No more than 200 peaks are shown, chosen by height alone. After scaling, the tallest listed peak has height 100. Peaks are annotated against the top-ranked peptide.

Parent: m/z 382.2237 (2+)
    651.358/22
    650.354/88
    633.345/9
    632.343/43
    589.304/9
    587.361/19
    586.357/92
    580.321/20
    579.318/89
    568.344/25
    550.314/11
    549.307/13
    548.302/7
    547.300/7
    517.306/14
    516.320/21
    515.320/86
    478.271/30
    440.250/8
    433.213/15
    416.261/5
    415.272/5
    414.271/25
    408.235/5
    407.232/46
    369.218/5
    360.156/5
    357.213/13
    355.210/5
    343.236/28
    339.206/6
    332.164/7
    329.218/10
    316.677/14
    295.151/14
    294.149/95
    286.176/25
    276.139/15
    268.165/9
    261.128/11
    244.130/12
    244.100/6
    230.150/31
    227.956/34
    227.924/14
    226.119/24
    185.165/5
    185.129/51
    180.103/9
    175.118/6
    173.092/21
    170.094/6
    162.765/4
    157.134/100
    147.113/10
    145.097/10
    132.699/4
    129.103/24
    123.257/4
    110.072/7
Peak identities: 147.113 = y1 +K, 294.149 = y2 +M[Oxidation], 407.232 = y3 +I, 478.271 = y4 +A, 579.318 = y5 +T, 650.354 = y6 +A, 185.129 = b2 +IA, 286.176 = b3 +T, 357.213 = b4 +A, 129.103 = y1-H2O, 230.150 = y2-CH4SO, 276.139 = y2-H2O, 343.236 = y3-CH4SO, 414.271 = y4-CH4SO, 515.320 = y5-CH4SO, 586.357 = y6-CH4SO, 632.343 = y6-H2O, 316.677 = y6-H2O^2+, 268.165 = b3-H2O, 339.206 = b4-H2O, 157.134 = a2, 329.218 = a4, 145.097 = int(AT-CO), 173.092 = int(AT), 226.119 = int(ATA-H2O), 244.130 = int(ATA), 261.128 = int(IM[Oxidation]), 332.164 = int(AIM[Oxidation]), 433.213 = int(TAIM[Oxidation]), 295.151 = y2 13C, 408.235 = y3 13C, 415.272 = y4-CH4SO 13C, 516.320 = y5-CH4SO 13C, 580.321 = y5 13C, 587.361 = y6-CH4SO 13C, 633.345 = y6-H2O 13C, 651.358 = y6 13C
Top hit: IATAIM[Oxidation]K
Probability correct: 0.99
Modifications: oxidation on M6
Formula: C33H62N8O10S
Precursor error: +2.5 ppm
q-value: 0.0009
Organism: Heterocephalus glaber
Measured neutral mass: 762.433 Da
Residues the ladder does not order: none

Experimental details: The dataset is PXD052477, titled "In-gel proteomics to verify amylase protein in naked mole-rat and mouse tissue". Species listed for the study: Mus musculus and Heterocephalus glaber. The study asks how naked mole-rat hearts handle glycogen under anoxia and whether amylase protein is present in naked mole-rat and mouse organs. Heart, liver and brain homogenates from both species were separated by SDS-PAGE, and bands in the expected amylase size ranges were excised and analysed by proteomics to verify amylase. The sample: extract: in-gel tryptic digest. Protease for the digest: trypsin. The spectra come from Orbitrap Exploris 480, and fragmentation was by HCD.